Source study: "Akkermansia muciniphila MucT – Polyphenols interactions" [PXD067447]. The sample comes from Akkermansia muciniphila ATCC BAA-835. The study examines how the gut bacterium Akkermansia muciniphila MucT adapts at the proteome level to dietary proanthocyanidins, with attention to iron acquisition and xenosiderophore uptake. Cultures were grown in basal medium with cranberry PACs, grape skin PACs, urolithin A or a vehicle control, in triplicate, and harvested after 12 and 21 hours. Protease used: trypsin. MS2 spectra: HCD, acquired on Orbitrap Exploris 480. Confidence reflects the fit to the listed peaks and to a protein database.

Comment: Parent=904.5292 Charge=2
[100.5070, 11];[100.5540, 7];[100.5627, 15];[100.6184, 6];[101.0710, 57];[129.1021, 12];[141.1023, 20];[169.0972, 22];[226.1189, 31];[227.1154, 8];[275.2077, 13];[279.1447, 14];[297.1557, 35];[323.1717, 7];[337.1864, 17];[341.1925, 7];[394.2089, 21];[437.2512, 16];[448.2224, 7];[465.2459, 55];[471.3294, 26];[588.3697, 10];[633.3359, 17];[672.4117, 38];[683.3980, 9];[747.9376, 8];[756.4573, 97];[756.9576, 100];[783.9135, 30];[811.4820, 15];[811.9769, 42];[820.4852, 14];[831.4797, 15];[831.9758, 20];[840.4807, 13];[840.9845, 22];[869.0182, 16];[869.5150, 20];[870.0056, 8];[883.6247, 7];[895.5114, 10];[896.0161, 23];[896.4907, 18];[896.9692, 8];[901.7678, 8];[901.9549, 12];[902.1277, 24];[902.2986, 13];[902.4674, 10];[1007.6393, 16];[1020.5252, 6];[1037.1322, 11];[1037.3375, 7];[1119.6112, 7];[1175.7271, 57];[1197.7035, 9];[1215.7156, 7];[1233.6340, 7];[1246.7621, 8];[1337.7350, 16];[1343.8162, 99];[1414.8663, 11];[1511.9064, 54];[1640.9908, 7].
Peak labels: y2 (275.2077); y4 (471.3294); y9 (1007.6393); y11 (1175.7271); y11 2+ (588.3697); y12 (1246.7621); y13 (1343.8162); y13 2+ (672.4117); y14 (1414.8663); y15 (1511.9064); y15 2+ (756.4573); y16 2+ (820.4852); y17 2+ (869.0182); b2 (169.0972); b3 (297.1557); b4 (394.2089); b5 (465.2459); b7 (633.3359); b14 (1337.7350); b17 2+ (831.4797); y1-H2O (129.1021); y15-NH3 2+ (747.9376); y16-H2O 2+ (811.4820); y16-NH3 2+ (811.9769); b3-H2O (279.1447); b5-NH3 (448.2224); a2 (141.1023); a5 (437.2512); precursor-NH3 2+ (896.0161); int. PQ (226.1189); int. PQP (323.1717); int. PAPA (337.1864); int. PSR (341.1925); Imm-Q (101.0710); y15 2+ isotope (756.9576); b17 2+ isotope (831.9758); y17 2+ isotope (869.5150)
Rank 1: APQPAPAPAPSRPVPVKK (99%)
Formula: C83H138N24O21
Theoretical neutral mass: 1807.0468 Da
Precursor mass error: -1.7 ppm
Matched intensity: 78%
From protein: Translation initiation factor IF-2 (infB, B2UQQ3)
Residues: 27-44
Taxon: Akkermansia muciniphila
Precursor neutral mass: 1807.044 Da